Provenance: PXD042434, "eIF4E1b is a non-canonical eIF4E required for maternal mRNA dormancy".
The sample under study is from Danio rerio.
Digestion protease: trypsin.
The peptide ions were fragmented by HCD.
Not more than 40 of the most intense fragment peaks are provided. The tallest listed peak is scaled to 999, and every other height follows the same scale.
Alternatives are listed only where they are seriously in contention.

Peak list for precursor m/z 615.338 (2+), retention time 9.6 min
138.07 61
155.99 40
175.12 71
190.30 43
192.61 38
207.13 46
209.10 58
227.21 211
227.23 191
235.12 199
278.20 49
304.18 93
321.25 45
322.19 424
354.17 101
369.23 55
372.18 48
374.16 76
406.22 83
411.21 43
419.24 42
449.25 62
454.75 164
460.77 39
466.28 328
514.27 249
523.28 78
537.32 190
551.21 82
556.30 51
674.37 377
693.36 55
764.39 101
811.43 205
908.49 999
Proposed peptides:
1. LAHPHHAPPPR 99%
PTMs: none
Monoisotopic mass: 1228.6578 Da
Explained intensity: 75%
Cleavages seen: 8 of 10
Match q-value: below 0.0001
Order not fixed by the main ion series: L1-A2
Marked peaks: 175.12 (y1); 207.13 (internal-HP-CO); 209.10 (internal-AH); 235.12 (internal-HP); 304.18 (b3-H2O); 322.19 (b3); 369.23 (y3); 372.18 (internal-HPH); 406.22 (y7++); 419.24 (b4); 449.25 (y4-NH3); 454.75 (y8++); 466.28 (y4); 523.28 (y9++); 537.32 (y5); 556.30 (b5); 674.37 (y6); 693.36 (b6); 764.39 (b7); 811.43 (y7); 908.49 (y8)